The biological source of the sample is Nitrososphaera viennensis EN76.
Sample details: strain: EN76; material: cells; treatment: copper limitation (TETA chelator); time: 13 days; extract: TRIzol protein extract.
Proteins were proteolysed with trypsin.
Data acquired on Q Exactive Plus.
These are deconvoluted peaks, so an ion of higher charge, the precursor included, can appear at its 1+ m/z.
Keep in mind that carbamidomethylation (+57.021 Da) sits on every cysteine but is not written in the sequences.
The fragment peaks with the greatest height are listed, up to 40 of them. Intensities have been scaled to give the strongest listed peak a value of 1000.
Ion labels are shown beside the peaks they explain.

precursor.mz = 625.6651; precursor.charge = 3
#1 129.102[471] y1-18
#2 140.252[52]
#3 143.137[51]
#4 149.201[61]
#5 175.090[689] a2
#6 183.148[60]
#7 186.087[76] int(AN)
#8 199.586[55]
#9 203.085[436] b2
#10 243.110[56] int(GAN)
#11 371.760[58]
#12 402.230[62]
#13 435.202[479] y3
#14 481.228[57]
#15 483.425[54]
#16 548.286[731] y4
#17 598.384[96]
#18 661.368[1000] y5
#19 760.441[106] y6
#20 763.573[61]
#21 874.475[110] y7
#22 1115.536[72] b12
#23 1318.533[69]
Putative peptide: AMVDKVSAAGANVLLCQK
Reliability: high, 90%
Modified residues: only the fixed ones
Formula: C79H139N23O25S2
Calculated monoisotopic mass: 1873.9754 Da
Explained intensity: 85%
Protein: Archaeal thermosome (ths4, A0A060HLU1)
Protein positions: 278-295
Species: Nitrososphaera viennensis
Precursor neutral mass: 1873.973 Da
Order not fixed by the main ion series: A1-M2, V3-A11, C16-K18